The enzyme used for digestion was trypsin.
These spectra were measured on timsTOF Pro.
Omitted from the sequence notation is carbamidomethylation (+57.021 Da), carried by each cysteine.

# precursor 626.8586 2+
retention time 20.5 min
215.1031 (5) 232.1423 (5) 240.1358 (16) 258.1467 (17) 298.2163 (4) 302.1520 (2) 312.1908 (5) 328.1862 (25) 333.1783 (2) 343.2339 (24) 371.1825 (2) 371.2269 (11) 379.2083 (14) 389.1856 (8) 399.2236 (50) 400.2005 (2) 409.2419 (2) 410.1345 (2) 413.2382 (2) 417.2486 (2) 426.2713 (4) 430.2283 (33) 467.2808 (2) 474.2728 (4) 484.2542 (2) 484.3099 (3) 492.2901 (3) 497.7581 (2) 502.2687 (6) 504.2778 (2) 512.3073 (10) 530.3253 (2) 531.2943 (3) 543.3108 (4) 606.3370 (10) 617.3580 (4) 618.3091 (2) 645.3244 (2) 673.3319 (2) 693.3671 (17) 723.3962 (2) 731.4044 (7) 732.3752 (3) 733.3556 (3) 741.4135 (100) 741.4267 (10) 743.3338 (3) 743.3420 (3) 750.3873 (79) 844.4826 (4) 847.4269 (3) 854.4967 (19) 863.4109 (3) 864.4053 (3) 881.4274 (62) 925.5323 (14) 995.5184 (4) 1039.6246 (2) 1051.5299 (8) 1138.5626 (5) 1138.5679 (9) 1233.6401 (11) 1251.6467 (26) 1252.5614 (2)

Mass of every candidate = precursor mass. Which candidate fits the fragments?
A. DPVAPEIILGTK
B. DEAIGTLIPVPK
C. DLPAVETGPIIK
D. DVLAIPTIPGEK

The answer is D. Looking at matched b and y ions, we get 0 for A, 1 for B, 0 for C and 10 for D.

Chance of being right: 0.99
Identified fragments:
215.1031 → b2
258.1467 → y2-H2O
312.1908 → internal-IPT
328.1862 → b3
333.1783 → y3
399.2236 → b4
409.2419 → internal-PTIP
430.2283 → y4
484.3099 → a5
512.3073 → b5
543.3108 → y5
723.3962 → y7-H2O
741.4135 → y7
854.4967 → y8
925.5323 → y9
Probably mixed in: LSGLMGSNIFGR/2 at m/z 626.33, with y2 232.1423, b4 371.2269, y3 379.2083, y4 492.2901, b5 502.2687, y5 606.3370, y6 693.3671, y7 750.3873, y8 881.4274, y10 1051.5299, y11 1138.5679